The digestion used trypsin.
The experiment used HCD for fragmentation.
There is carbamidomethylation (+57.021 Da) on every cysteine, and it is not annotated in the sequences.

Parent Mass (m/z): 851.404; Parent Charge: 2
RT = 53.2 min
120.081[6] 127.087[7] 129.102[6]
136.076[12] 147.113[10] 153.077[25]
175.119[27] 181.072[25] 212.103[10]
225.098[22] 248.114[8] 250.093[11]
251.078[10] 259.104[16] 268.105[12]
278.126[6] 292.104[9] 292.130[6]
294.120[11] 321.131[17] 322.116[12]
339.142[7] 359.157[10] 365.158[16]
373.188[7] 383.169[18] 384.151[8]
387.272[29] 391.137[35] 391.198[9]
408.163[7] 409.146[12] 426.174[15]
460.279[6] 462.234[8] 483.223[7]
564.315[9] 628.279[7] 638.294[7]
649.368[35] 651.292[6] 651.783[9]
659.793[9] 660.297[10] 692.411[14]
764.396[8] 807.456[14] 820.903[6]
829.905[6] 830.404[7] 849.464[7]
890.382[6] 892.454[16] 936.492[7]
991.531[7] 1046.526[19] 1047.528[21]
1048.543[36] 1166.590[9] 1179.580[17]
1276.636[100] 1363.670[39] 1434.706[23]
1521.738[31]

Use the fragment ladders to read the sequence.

The precursor ion at m/z 851.404 carries charge 2+, so its neutral mass is 1700.793 Da.

Take water plus a proton (19.018) as the start and read the y series from the C-terminus:
y1 175.119: +156.101 = R
y3 387.272: +212.153 = a gap, perhaps L/I + V
y5 649.368: +262.096 = a gap, perhaps D + F, or M + M
y6 764.396: +115.028 = D
y7 892.454: +128.058 = Q
y8 991.531: +99.077 = V
y9 1048.543: +57.012 = G
y10 1179.580: +131.037 = M
y11 1276.636: +97.056 = P
y12 1363.670: +87.034 = S
y13 1434.706: +71.036 = A
y14 1521.738: +87.032 = S
Gap between the last y ion and the whole peptide (MH+): 180.06 = H with the terminal +43.01

b series, read from the N-terminus, beginning at a proton (1.007):
b1 181.072: +180.065 = H with the terminal +43.01
b2 268.105: +87.033 = S
b3 339.142: +71.037 = A
b4 426.174: +87.032 = S

That gives [Carbamyl]-HSASPMGVQD[gap 262.096][gap 212.153]R; these steps do not settle the rest.

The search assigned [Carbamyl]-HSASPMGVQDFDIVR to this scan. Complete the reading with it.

262.096 = FD (calculated 262.095)
212.153 = IV (calculated 212.152)
Whole peptide: calculated 1700.794 Da, measured 1700.793.

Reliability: 99%
Annotated peaks:
m/z 120.08: imm(F)
m/z 153.08: a1
m/z 175.12: y1
m/z 181.07: b1
m/z 250.09: b2-H2O
m/z 268.11: b2
m/z 321.13: b3-H2O
m/z 339.14: b3
m/z 387.27: y3
m/z 408.16: b4-H2O
m/z 426.17: b4
m/z 628.28: internal PMGVQD
m/z 649.37: y5
m/z 764.40: y6
m/z 892.45: y7
m/z 991.53: y8
m/z 1048.54: y9
m/z 1179.58: y10
m/z 1276.64: y11
m/z 1363.67: y12
m/z 1434.71: y13
m/z 1521.74: y14